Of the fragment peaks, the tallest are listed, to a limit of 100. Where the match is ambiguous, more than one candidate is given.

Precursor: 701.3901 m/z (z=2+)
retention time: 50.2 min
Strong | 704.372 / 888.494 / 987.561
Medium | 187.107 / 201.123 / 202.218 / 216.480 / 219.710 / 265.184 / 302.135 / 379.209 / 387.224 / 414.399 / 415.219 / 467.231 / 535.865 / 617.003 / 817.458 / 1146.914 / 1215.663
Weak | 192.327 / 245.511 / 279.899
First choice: SVDIVALPLDGFR 0.99
Elemental formula: C64H104N16O19; Calculated monoisotopic mass: 1400.7664 Da; Cleavages seen: 7 of 12; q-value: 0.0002; Measured neutral mass: 1400.766 Da; Residues whose order the peaks leave open: S1-V2, P8-D10, G11-R13
Interpreted peaks: b2 187.107; b3 302.135; y3 379.209; a4 387.224; b4 415.219; y6 704.372; y7 817.458; y8 888.494; y9 987.561; y11 1215.663

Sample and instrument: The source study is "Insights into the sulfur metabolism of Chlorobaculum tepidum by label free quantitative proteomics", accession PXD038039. The sample was sourced from Chlorobaculum tepidum TLS. Recorded for this sample: material: extracellular sulfur globules; time: 20 hours post incubation. Proteolytic enzyme: trypsin. The experiment used HCD for fragmentation.